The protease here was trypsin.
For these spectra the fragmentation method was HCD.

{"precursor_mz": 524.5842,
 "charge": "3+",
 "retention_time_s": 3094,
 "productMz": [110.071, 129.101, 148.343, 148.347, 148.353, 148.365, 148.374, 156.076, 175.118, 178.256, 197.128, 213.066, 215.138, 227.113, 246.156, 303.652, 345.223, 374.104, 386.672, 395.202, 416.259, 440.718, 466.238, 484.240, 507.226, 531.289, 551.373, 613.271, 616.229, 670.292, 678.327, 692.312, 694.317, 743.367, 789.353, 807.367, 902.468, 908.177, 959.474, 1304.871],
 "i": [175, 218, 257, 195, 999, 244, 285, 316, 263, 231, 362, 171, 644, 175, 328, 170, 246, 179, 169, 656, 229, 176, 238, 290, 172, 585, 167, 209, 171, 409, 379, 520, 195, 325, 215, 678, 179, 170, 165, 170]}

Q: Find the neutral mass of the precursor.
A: 1570.731 Da, where the mass equals 3 times (m/z − 1.00728).

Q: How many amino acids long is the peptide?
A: 17 residues long.

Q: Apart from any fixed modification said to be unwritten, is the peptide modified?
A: Yes, it has oxidation on M12.

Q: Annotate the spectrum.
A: y1 = 156.076, y2 = 227.113, y4 = 395.202, y5 = 466.238, y6 = 613.271, y7 = 670.292, y9^2+ = 440.718, b8 = 692.312, b9 = 789.353, b11 = 959.474, b9-NH3^2+ = 386.672, immonium H = 110.071

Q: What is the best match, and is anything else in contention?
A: ANSGHPGAPLGM[Oxidation]APAAH (confidence 99%)

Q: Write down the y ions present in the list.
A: y1, y2, y4, y5, y6, y7 and y9.

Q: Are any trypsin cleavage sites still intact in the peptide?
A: None present.